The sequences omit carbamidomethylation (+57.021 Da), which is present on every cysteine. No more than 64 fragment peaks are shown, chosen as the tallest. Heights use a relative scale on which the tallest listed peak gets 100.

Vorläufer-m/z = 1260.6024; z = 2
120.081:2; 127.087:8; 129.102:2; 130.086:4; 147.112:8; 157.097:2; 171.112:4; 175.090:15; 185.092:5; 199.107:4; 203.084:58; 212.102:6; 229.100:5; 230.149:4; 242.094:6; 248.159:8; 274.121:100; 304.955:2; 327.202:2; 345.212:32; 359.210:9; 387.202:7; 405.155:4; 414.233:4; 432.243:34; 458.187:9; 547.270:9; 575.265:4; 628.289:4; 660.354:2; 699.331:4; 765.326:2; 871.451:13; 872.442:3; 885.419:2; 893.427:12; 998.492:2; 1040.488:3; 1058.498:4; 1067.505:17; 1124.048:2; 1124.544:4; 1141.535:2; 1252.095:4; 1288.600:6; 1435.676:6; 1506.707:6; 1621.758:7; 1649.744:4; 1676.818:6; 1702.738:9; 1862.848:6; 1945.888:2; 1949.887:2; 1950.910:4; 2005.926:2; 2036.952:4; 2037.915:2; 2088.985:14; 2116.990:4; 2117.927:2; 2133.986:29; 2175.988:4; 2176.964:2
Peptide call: unassigned
Measured neutral mass: 2519.190 Da

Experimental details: Species sampled: Mus musculus. The sample: material: male germ cells; fraction: fraction 4. Protease used: trypsin. Instrument = Q Exactive HF; fragmentation = HCD.